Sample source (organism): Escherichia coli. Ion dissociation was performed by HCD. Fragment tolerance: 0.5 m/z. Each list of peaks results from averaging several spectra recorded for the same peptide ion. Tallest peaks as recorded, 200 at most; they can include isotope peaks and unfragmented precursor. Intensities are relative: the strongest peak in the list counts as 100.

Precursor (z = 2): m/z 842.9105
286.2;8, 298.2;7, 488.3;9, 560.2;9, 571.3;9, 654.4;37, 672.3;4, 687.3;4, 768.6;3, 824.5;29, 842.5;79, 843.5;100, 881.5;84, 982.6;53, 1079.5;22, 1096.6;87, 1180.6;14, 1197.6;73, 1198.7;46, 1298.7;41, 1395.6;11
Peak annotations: 654.4 = y(6); 824.5 = y(8) +VA; 881.5 = y(9) +G; 982.6 = y(10) +T; 1096.6 = y(11) +N; 1197.6 = y(12) +T; 1298.7 = y(13) +T; 488.3 = b(5); 1079.5 = y(11)-NH3; 1180.6 = y(12)-NH3; 1395.6 = y(14)-H2O; 571.3 = b(6)-H2O; 1198.7 = y(12) iso1
Sequence: TAVDTTNTGVATYASGR
Estimated probability: 90%
Organism: Escherichia coli; Stretches of unproven order: T1-D4, V10-A11, T12-R17